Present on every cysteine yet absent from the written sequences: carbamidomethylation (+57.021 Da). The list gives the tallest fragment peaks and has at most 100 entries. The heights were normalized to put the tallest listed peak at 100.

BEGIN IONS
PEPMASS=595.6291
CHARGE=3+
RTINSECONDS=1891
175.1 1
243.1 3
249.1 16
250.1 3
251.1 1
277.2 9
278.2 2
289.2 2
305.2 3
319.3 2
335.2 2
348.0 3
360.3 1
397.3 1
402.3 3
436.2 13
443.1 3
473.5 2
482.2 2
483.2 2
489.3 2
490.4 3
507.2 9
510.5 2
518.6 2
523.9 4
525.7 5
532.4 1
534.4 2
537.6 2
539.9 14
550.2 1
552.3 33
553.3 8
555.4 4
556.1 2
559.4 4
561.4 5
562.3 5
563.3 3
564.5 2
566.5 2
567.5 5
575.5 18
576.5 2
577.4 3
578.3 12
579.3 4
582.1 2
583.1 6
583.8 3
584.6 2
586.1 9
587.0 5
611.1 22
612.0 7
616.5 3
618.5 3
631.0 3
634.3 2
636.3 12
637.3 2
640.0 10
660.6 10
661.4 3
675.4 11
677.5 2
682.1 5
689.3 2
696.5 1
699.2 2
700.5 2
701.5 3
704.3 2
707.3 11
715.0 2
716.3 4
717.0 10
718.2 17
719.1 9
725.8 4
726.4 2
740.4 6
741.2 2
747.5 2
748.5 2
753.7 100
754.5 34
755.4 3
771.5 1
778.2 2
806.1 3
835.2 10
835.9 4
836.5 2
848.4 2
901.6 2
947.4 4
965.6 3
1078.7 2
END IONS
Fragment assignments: 335.2 [y2], 436.2 [y3], 507.2 [y4], 539.9 [b10++], 552.3 [y15-H2O+++ or y15-NH3+++], 575.5 [b11++ or b5], 636.3 [y5], 637.3 [y5 13C], 640.0 [b12++], 675.4 [b13++], 707.3 [y6], 717.0 [b14-H2O++], 806.1 [b15++], 965.6 [b9], 1078.7 [b10]
Peptide call: IHQPVFAGDLAEATCR
Confidence: very strong, 99%
Molecular formula: C77H121N23O24S; Monoisotopic mass: 1783.8676 Da; Species: Trypanosoma brucei; Order not shown by the fragments: I1-D9

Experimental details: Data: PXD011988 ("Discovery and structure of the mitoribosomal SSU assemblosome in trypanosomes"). Species: Trypanosoma brucei brucei TREU927. Reduction (TCEP), alkylation (iodoacetamide), Lys-C and trypsin digestion, Sep-Pak tC18 cleanup; LC-MS/MS on LTQ Orbitrap Elite, 120,000 resolution MS1, ion trap fragmentation. Sample conditions: strain: TREU927; material: affinity-purified mitoribosomal small subunit assembly intermediate. Enzymatic digestion was performed using trypsin. MS instrument: LTQ Orbitrap Elite. Fragment m/z values are accurate only to about 0.5.